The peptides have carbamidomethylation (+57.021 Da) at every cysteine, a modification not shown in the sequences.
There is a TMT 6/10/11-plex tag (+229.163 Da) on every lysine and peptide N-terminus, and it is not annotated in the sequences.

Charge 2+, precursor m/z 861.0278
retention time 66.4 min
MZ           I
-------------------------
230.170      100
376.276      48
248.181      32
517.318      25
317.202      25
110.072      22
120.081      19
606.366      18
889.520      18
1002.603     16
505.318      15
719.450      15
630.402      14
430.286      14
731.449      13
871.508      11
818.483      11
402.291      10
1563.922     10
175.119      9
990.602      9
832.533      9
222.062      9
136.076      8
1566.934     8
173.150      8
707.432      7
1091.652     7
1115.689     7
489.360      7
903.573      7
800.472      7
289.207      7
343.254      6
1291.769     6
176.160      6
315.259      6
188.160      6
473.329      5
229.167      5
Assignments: y1 +K = 376.276, y2 +E = 505.318, y3 +T = 606.366, y4 +L = 719.450, y5 +L = 832.533, y6 +A = 903.573, y7 +S = 990.602, y8 +T = 1091.652, y10 +SL = 1291.769, b1 +S = 317.202, b2 +I = 430.286, b3 +S = 517.318, b4 +L = 630.402, b5 +T = 731.449, b6 +S = 818.483, b7 +A = 889.520, b8 +L = 1002.603, b9 +L = 1115.689, b6-H2O = 800.472, b7-H2O = 871.508, a1 = 289.207, a2 = 402.291, intact tag = 230.170
Putative peptide: SISLTSALLTEK - confident
Modifications: only the fixed ones | Elemental formula: C71[13C]8H139N15[15N]2O24 | Mass error: +1.3 ppm | Backbone bonds with an ion: 11 of 11 | Protein's organism: Mus musculus | Order not shown by the fragments: none

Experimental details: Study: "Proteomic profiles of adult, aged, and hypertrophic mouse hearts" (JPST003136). The sample was obtained from Mus musculus. Experimental condition: strain: C57BL/6J; material: heart left ventricle. Cleavage enzyme: trypsin. Instrument: Q Exactive; fragmentation: HCD.